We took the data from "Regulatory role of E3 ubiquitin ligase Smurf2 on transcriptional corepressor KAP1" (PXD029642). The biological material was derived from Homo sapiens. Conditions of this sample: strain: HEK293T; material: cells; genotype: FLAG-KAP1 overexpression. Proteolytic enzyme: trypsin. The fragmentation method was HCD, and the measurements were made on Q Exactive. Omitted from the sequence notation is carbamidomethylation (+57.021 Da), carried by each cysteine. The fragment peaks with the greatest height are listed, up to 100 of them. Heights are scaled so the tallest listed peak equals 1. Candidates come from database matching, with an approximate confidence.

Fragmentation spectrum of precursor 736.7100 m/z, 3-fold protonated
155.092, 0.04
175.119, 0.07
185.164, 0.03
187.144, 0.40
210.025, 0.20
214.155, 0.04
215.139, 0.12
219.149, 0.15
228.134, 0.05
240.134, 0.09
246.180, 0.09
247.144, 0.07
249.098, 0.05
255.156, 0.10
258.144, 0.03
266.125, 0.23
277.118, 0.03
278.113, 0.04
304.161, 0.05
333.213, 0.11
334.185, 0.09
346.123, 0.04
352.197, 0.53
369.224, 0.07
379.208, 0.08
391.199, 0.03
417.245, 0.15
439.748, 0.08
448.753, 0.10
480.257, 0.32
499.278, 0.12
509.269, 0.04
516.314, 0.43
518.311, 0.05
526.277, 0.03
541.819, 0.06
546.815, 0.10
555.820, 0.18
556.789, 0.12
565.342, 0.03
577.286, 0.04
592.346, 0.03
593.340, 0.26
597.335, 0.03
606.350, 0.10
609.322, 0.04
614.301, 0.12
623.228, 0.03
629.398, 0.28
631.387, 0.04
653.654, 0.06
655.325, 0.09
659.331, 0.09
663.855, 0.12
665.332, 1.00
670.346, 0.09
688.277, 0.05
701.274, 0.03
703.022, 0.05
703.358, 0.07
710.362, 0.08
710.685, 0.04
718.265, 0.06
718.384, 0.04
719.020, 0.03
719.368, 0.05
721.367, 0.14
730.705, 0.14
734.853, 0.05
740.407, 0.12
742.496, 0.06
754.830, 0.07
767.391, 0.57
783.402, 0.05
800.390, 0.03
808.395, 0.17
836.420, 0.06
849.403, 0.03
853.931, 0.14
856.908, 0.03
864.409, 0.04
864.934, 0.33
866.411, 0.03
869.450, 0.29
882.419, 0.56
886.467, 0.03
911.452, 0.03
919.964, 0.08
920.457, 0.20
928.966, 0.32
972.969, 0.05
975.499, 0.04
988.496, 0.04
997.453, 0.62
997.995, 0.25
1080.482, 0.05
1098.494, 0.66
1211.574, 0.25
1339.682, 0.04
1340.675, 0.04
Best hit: TLHQIFEKLTDN(+0.98)GTEFSVK
Confidence: secure
Next best: none
Modifications: deamidation on N12 | Chemical formula: C99H154N24O33 | Monoisotopic mass: 2207.1110 Da | Share of listed intensity explained: 69% | Backbone bonds with an ion: 16 of 18 | Protein match: Kinesin-like protein KIF11 (KIF11, P52732) | Protein positions: 139-157
What each peak is: 246.180 (y2), 333.213 (y3), 609.322 (y5), 710.362 (y6), 767.391 (y7), 882.419 (y8), 997.453 (y9), 1098.494 (y10), 1211.574 (y11), 1339.682 (y12), 670.346 (y12++), 734.853 (y13++), 808.395 (y14++), 928.966 (y16++), 665.332 (y17+++), 215.139 (b2), 352.197 (b3), 480.257 (b4), 593.340 (b5), 740.407 (b6), 869.450 (b7), 499.278 (b8++), 555.820 (b9++), 606.350 (b10++), 663.855 (b11++), 721.367 (b12++), 864.934 (b15++), 864.409 (y8-H2O), 1080.482 (y10-H2O), 919.964 (y16-H2O++), 920.457 (y16-NH3++), 988.496 (y17-H2O++), 334.185 (b3-H2O), 546.815 (b9-H2O++), 597.335 (b10-H2O++), 972.969 (b17-H2O++), 187.144 (a2), 565.342 (a5), 730.705 (precursor-H2O+++), 240.134 (internal EK-H2O), 258.144 (internal EK), 266.125 (internal HQ), 277.118 (internal FE), 379.208 (internal LHQ), 526.277 (internal HQIF), 1340.675 (y12 iso1)